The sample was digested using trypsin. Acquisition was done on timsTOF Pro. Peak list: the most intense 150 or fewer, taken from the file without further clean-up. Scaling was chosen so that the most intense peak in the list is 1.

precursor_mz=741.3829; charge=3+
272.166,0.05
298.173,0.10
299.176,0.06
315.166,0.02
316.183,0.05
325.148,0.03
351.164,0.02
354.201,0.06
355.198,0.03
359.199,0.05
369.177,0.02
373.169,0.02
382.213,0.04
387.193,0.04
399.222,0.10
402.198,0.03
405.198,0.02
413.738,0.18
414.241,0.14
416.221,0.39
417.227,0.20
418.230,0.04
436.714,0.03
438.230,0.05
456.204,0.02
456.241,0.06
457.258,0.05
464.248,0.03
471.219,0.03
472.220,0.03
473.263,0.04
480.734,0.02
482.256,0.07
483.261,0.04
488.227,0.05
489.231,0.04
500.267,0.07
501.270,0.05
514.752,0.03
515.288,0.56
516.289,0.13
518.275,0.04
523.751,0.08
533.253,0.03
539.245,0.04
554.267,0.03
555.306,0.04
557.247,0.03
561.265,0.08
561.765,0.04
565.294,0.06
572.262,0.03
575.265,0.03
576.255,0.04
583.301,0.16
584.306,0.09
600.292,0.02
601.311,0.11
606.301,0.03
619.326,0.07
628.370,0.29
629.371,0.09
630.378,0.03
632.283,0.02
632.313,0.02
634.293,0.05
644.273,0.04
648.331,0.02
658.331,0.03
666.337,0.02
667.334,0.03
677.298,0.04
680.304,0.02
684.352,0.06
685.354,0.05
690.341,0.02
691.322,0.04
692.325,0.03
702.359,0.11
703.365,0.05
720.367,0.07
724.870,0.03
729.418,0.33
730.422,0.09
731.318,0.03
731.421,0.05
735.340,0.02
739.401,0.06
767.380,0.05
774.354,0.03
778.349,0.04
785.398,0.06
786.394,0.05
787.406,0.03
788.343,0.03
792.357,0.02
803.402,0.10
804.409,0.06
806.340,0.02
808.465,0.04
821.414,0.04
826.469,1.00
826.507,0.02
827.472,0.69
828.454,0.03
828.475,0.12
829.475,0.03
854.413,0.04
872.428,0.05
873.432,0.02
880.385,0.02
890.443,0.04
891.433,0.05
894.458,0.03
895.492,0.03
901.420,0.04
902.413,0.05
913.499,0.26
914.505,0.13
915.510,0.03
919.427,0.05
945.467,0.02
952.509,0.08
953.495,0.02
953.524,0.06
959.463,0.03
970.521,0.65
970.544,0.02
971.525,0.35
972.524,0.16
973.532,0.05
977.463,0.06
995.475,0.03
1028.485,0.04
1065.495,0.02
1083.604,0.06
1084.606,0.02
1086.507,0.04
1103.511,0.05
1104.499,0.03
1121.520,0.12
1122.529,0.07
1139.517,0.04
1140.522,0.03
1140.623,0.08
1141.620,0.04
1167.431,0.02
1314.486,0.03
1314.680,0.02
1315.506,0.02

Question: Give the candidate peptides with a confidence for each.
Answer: TTITTTTTSSSGLGSPTIVGSPR (prob. 0.99)

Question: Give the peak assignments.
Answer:
272.17 → y2
298.17 → b3-H2O
316.18 → b3
359.20 → y3
399.22 → b4-H2O
413.74 → y8^2+
414.24 → y8^2+ isotope
416.22 → y4
417.23 → internal TITT
418.23 → internal TITT isotope
457.26 → y9^2+
500.27 → b5-H2O
515.29 → y5
516.29 → y5 isotope
518.28 → b5
555.31 → internal PTIVGS
601.31 → b6-H2O
619.33 → b6
628.37 → y6
629.37 → y6 isotope
630.38 → y6 2nd isotope
702.36 → b7-H2O
703.37 → b7-H2O isotope
720.37 → b7
729.42 → y7
730.42 → y7 isotope
731.42 → y7 2nd isotope
803.40 → b8-H2O
804.41 → b8-H2O isotope
808.47 → y8-H2O
821.41 → b8
826.47 → y8
827.47 → y8 isotope
828.48 → y8 2nd isotope
829.48 → y8 3rd isotope
890.44 → b9-H2O
894.46 → y19-H2O^2+
895.49 → y9-H2O
913.50 → y9
914.51 → y9 isotope
915.51 → y9 2nd isotope
945.47 → y20-NH3^2+
952.51 → y10-H2O
953.50 → y10-NH3
970.52 → y10
971.53 → y10 isotope
972.52 → y10 2nd isotope
973.53 → y10 3rd isotope
977.46 → b10-H2O
995.48 → b10
1083.60 → y11
1084.61 → y11 isotope
1121.52 → b12-H2O
1122.53 → b12-H2O isotope
1140.62 → y12
1141.62 → y12 isotope
1314.68 → y14

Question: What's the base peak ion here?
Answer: The peak at m/z 826.469 is assigned to y8, which represents the last 8 residues (PTIVGSPR), charge 1+.

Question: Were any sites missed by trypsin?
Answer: No.